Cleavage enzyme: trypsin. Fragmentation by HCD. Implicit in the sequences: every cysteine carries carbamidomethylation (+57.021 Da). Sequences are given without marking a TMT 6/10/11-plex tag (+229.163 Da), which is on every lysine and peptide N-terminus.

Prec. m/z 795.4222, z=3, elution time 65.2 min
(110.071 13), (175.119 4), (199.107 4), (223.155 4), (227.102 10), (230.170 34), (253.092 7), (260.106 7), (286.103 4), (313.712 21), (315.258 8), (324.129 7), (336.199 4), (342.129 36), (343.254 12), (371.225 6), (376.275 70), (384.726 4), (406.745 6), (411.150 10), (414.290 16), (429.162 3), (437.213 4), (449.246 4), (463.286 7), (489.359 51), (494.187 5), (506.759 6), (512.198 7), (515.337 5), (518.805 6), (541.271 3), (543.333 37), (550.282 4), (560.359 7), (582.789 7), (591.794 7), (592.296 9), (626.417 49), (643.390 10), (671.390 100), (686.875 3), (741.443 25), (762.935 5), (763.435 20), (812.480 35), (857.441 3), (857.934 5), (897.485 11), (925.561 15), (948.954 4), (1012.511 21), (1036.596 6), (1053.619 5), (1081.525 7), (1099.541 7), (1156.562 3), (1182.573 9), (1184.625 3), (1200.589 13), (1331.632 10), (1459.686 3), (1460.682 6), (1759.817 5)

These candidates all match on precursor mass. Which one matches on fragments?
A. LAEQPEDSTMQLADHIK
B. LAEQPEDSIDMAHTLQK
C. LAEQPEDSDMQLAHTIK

Answer: A

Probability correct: 99%
Assigned peaks:
376.275: y1
489.359: y2
626.417: y3
313.712: y3++
741.443: y4
371.225: y4++
812.480: y5
406.745: y5++
925.561: y6
463.286: y6++
1053.619: y7
686.875: y10++
857.441: y13++
343.254: b1
414.290: b2
543.333: b3
671.390: b4
897.485: b6
1012.511: b7
1099.541: b8
1200.589: b9
1331.632: b10
1459.686: b11
1036.596: y7-NH3
518.805: y7-NH3++
1081.525: b8-H2O
1182.573: b9-H2O
315.258: a1
515.337: a3
199.107: internal PE-CO
227.102: internal PE
253.092: internal DH
260.106: internal MQ
324.129: internal ADH
342.129: internal PED
429.162: internal PEDS
437.213: internal LADH
110.071: Imm-H
230.170: cleaved tag
857.934: y13++ iso1
1460.682: b11 iso1